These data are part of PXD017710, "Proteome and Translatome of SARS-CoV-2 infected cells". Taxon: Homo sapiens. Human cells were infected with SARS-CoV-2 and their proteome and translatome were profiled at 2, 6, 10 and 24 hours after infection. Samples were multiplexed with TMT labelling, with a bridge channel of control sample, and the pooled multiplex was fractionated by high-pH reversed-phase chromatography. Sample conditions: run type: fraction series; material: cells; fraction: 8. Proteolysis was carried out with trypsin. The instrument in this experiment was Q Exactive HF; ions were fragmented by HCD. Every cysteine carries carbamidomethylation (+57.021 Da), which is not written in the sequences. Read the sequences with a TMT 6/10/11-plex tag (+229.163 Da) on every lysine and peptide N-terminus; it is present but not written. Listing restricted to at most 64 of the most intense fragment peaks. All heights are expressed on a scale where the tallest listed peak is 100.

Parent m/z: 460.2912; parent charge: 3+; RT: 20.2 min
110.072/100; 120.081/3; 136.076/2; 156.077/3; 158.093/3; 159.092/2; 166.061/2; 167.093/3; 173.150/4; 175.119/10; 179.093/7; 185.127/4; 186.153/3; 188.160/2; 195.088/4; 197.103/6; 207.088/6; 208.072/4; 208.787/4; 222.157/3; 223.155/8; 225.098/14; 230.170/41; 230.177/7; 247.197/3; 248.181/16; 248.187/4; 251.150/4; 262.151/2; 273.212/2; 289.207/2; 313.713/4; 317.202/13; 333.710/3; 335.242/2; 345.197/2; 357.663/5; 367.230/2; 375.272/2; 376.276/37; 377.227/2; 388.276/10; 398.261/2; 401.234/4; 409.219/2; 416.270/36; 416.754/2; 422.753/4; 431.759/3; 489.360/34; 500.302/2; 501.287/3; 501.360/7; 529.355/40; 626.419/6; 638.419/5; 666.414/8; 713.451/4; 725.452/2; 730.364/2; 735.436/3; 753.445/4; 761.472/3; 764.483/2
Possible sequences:
1. SVIHSHIK - 0.99
Modifications: only the fixed ones; Formula: C57[13C]8H109N15[15N]2O15; Precursor error: +1.4 ppm; Cleavages seen: 7 of 7; Protein match: Gamma-interferon-inducible protein 16 (IFI16, Q16666); Position in protein: 752-759; Species: Homo sapiens; Order not fixed by the main ion series: none
Peak identities: 376.276 [y(1) +K]; 489.360 [y(2) +I]; 626.419 [y(3) +H]; 313.713 [y(3)++]; 713.451 [y(4) +S]; 317.202 [b(1) +S]; 416.270 [b(2) +V]; 529.355 [b(3) +I]; 666.414 [b(4) +H]; 333.710 [b(4)++]; 753.445 [b(5) +S]; 377.227 [b(5)++]; 416.754 [y(5)-H2O++]; 398.261 [b(2)-H2O]; 735.436 [b(5)-H2O]; 289.207 [a(1)]; 388.276 [a(2)]; 501.360 [a(3)]; 638.419 [a(4)]; 725.452 [a(5)]; 197.103 [internal-HS-CO]; 207.088 [internal-HS-H2O]; 223.155 [internal-IH-CO]; 225.098 [internal-HS]; 251.150 [internal-IH]; 110.072 [immonium H]; 230.170 [cleaved tag]